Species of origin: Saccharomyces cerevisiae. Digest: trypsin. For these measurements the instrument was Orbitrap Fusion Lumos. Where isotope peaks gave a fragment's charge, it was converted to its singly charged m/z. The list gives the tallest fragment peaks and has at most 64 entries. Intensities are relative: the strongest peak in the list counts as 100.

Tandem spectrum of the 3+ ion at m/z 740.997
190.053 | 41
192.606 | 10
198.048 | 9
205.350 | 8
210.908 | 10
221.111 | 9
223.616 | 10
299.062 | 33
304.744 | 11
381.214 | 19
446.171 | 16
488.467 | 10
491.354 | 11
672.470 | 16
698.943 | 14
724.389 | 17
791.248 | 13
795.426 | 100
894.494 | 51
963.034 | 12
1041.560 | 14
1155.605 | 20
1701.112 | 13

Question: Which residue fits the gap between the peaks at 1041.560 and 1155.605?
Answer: Taking the difference yields 114.045, in agreement with asparagine (N), residue mass 114.043.

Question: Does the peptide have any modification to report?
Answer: Yep: acetylation on the N-terminus and oxidation on M1.

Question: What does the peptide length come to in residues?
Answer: Length: 18 residues.

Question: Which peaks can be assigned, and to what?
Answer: 381.214 [y3 +SFK], 724.389 [y6 +TLE], 795.426 [y7 +A], 894.494 [y8 +V], 1041.560 [y9 +F], 1155.605 [y10 +N], 190.053 [b1 +[+42.0106]-M[+15.9949]], 446.171 [b3 +QQ], 791.248 [b6 +DDD]

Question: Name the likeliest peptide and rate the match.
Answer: {"[+42.0106]-M[+15.9949]QQDDDFQNFVATLESFK": "near certain, 99%"}